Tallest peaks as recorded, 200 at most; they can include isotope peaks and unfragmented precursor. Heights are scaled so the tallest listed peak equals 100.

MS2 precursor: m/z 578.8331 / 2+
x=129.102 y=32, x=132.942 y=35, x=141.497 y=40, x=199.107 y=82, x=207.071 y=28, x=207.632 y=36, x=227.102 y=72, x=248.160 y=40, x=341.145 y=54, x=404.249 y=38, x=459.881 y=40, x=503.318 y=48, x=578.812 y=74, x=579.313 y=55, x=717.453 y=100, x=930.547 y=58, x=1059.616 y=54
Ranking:
1) PENVTLVGVTK - 99%
Elemental formula: C51H89N13O17 | Calculated mass: 1155.6499 Da | Matched intensity: 53% | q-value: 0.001 | Protein: Pyridoxal phosphate homeostasis protein (CPZ25_006770, A0A4P9C6D7) | Position in protein: 18-28 | Taxon: Eubacterium maltosivorans | Neutral mass: 1155.652 Da | Stretches of unproven order: P1-E2, T5-L6, G8-V9, T10-K11
Assignments: 129.102 = y1-18 | 199.107 = a2 | 227.102 = b2 | 248.160 = y2 | 341.145 = b3 | 404.249 = y4 | 503.318 = y5 | 717.453 = y7

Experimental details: In terms of species, the sample is from Eubacterium maltosivorans. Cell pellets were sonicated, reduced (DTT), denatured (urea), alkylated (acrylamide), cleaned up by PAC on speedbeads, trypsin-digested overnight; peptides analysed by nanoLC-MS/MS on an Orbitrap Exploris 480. Peptides were generated by digestion with trypsin. Acquisition details: instrument Orbitrap Exploris 480, fragmentation HCD.